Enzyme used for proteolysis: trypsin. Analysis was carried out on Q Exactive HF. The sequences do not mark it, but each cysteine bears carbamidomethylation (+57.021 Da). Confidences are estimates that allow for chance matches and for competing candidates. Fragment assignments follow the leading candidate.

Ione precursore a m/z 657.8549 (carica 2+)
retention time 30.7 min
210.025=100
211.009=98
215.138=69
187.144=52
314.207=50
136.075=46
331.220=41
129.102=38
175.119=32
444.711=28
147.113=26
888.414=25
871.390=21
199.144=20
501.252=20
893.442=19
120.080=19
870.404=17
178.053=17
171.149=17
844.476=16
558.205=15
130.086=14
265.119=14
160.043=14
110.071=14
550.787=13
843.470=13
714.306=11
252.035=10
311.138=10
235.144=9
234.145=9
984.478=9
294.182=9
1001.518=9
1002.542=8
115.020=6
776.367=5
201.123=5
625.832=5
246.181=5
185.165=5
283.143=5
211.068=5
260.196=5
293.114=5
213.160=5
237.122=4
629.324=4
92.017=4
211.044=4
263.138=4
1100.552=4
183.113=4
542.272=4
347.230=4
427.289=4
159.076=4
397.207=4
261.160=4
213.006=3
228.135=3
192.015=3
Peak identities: 175.119 -> y(1), 331.220 -> y(2), 888.414 -> y(7), 444.711 -> y(7)++, 501.252 -> y(8)++, 550.787 -> y(9)++, 215.138 -> b(2), 314.207 -> b(3), 427.289 -> b(4), 984.478 -> b(9), 870.404 -> y(7)-H2O, 871.390 -> y(7)-NH3, 542.272 -> y(9)-NH3++, 187.144 -> a(2), 558.205 -> PESED internal, 714.306 -> PESEDR internal
Ranked matches:
1. TIVLPESEDRR (confidence 99%)
PTMs: none
Explained intensity: 38%
Cleavages seen: 5 of 10
Residues the ladder does not order: T1-I2, P5-D9